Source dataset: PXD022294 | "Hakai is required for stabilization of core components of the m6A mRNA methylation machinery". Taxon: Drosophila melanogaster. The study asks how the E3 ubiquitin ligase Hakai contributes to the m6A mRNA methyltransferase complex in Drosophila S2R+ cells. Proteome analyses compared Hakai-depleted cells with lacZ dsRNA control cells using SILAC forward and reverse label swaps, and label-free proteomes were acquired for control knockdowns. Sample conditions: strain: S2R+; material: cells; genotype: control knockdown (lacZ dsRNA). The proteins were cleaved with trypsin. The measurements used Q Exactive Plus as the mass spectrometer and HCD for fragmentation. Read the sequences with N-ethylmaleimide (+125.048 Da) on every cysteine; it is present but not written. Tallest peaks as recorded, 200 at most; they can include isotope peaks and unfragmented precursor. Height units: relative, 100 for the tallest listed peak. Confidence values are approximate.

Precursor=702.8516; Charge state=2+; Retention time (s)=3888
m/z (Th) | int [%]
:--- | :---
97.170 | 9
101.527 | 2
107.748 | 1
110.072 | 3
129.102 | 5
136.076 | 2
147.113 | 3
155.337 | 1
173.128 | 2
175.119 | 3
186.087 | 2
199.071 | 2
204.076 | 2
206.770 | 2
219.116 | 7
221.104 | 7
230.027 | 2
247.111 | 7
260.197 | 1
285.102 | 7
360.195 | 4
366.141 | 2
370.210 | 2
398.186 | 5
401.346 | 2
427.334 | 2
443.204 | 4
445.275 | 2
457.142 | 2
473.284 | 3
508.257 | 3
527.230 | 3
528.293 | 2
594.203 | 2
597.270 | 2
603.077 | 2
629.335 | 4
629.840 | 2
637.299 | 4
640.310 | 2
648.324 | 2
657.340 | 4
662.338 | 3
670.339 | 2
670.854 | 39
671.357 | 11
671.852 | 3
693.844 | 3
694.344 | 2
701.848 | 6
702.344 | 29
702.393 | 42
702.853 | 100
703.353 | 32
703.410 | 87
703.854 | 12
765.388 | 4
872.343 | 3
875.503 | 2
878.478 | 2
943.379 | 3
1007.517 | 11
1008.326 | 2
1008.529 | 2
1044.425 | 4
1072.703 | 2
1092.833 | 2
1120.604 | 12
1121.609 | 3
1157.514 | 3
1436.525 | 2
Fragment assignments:
- 175.119: y1 +R
- 508.257: y4 +TMT
- 637.299: y5 +E
- 765.388: y6 +K
- 878.478: y7 +L
- 1007.517: y8 +E
- 1120.604: y9 +L
- 629.335: y10++ +H
- 285.102: b2 +M[+15.9949]H
- 398.186: b3 +L
- 527.230: b4 +E
- 640.310: b5 +L
- 221.104: b2-CH4SO
- 670.854: prec-CH4SO++
- 693.844: prec-H2O++
- 702.853: prec++
- 110.072: imm(H)
- 629.840: y10++ 13C
- 671.357: prec-CH4SO++ 13C
- 694.344: prec-H2O++ 13C
- 703.353: prec++ 13C
- 703.854: prec++ 13C2
- 1008.529: y8 13C
- 1121.609: y9 13C
Putative peptide: M[+15.9949]HLELKETMTR
Posterior probability: 99%
Modified residues: oxidation on M1
Formula: C58H101N17O19S2
Calculated monoisotopic mass: 1403.6901 Da
Mass error: -1.0 ppm
Bonds covered: 8 of 10
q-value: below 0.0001
Order not shown by the fragments: T8-T10